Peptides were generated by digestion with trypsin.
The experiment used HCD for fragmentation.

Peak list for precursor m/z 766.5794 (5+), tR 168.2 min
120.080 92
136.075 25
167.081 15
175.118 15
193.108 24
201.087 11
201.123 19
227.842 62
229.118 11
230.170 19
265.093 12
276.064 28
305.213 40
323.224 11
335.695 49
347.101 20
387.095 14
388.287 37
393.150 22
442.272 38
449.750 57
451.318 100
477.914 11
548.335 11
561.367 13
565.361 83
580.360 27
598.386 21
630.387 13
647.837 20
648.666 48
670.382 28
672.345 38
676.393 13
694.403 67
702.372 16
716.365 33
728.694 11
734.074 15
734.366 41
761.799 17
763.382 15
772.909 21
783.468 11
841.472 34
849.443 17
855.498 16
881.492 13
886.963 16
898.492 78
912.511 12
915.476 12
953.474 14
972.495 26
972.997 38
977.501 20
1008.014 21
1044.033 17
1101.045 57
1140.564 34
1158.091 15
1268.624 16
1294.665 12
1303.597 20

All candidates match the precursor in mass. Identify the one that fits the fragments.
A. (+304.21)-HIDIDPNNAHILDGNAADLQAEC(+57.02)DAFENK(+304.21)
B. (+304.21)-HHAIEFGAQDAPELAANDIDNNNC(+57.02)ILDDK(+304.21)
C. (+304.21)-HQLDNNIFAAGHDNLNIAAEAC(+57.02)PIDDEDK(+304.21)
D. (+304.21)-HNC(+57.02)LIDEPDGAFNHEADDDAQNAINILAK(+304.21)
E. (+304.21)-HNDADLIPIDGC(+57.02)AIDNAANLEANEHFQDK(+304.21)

Option A. Count of matched b and y ions: 24 for A, 2 for B, 2 for C, 2 for D and 4 for E.

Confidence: high
Fragment annotation: imm. F (120.08); int. AE (201.09); int. ID-CO (201.12); int. ID (229.12); int. C(+57.02)D (276.06); tag ion (305.21); b3^2 (335.70); int. C(+57.02)DA (347.10); b1 (442.27); b5^2 (449.75); y1 (451.32); b10^3 (477.91); y2-NH3 (548.34); y2 (565.36); b9^2 (647.84); b15^3 (648.67); b3 (670.38); b16^3 (672.35); y3-H2O (676.39); y3 (694.40); b10^2 (716.37); b18^3 (734.37); b11^2 (772.91); b4 (783.47); y4 (841.47); b13^2 (886.96); b5 (898.49); y5 (912.51); b14^2 (915.48); b15^2 (972.50); b15^2 M+1 (973.00); b16^2 (1008.01); b18^2 (1101.05); b9 (1294.67)